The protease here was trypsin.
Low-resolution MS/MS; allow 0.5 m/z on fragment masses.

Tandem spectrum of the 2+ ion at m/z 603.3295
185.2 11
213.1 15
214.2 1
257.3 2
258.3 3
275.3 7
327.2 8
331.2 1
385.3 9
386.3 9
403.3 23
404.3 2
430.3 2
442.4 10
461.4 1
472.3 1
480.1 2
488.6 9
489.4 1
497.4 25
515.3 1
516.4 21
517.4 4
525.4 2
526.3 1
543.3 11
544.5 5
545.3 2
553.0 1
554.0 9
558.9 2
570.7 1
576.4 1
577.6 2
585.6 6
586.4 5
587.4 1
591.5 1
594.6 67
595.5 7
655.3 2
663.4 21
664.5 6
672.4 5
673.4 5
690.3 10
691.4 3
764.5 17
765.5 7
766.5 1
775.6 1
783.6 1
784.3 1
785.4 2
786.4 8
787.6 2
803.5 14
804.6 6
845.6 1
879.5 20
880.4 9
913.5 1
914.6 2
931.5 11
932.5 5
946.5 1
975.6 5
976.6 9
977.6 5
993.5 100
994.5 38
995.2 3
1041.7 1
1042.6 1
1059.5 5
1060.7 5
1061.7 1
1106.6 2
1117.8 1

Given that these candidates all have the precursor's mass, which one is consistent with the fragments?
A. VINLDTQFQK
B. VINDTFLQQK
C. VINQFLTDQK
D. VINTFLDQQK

Final answer: B, VINDTFLQQK.

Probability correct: 99%
Fragment annotation: [(185.2, "a2+"), (213.1, "b2+"), (258.3, "y2-NH3+"), (275.3, "y2+"), (327.2, "b3+"), (385.3, "y3-H2O+"), (386.3, "y3-NH3+"), (403.3, "y3+"), (404.3, "y3+ iso1"), (442.4, "b4+"), (497.4, "y8++"), (516.4, "y4+"), (517.4, "y4+ iso1"), (543.3, "b5+"), (544.5, "b5+ iso1"), (554.0, "y9++"), (594.6, "prec-H2O++"), (663.4, "y5+"), (664.5, "y5+ iso1"), (672.4, "b6-H2O+"), (690.3, "b6+"), (691.4, "b6+ iso1"), (764.5, "y6+"), (765.5, "y6+ iso1"), (785.4, "b7-H2O+"), (786.4, "b7-NH3+"), (787.6, "b7-NH3+ iso1"), (803.5, "b7+"), (804.6, "b7+ iso1"), (879.5, "y7+"), (880.4, "y7+ iso1"), (931.5, "b8+"), (932.5, "b8+ iso1"), (975.6, "y8-H2O+"), (976.6, "y8-NH3+"), (977.6, "y8-NH3+ iso1"), (993.5, "y8+"), (994.5, "y8+ iso1"), (1059.5, "b9+"), (1060.7, "b9+ iso1")]